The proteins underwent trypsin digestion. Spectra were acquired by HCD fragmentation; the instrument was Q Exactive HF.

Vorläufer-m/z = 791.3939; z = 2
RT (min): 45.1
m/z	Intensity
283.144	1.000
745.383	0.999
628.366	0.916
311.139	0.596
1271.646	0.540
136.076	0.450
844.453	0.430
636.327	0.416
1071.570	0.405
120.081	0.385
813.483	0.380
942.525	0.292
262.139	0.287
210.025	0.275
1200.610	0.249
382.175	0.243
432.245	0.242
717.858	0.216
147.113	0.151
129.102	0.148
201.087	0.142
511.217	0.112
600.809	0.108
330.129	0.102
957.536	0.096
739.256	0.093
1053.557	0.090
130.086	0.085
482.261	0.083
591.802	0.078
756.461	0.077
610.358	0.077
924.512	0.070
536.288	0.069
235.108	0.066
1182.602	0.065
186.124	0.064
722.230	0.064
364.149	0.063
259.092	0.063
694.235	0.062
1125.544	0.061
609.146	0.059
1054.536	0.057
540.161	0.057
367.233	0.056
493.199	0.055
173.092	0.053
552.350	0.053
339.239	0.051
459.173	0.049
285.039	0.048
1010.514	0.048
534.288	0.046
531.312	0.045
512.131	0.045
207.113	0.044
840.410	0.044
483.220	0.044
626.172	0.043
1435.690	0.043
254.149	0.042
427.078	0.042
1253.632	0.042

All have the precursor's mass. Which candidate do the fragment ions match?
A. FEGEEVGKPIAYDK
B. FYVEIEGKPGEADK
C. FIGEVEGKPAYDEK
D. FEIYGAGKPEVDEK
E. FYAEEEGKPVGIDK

E. Matching b and y ions: 4 for A, 7 for B, 3 for C, 4 for D and 18 for E.

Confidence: 0.99
Fragment assignments:
a2	283.144
y6	628.366
b2	311.139
y12	1271.646
imm Y	136.076
y12++	636.327
y10	1071.570
imm F	120.081
y8	813.483
y9	942.525
y2	262.139
y11	1200.610
b3	382.175
y4	432.245
y13++	717.858
y1	147.113
y1-H2O	129.102
int(AE)	201.087
b4	511.217
y11++	600.809
int(AEE)	330.129
y10-H2O	1053.557
y1-NH3	130.086
int(PVGID)	482.261
y11-H2O++	591.802
y7	756.461
y6-H2O	610.358
y9-H2O	924.512
y10++	536.288
int(YA)	235.108
y11-H2O	1182.602
int(GK)	186.124
int(YAE)	364.149
int(EE)	259.092
y10-NH3	1054.536
int(PVGI)	367.233
int(AE-CO)	173.092
int(AEEE)	459.173
y5	531.312
int(YA-CO)	207.113
a4	483.220
int(PVG)	254.149
y12-H2O	1253.632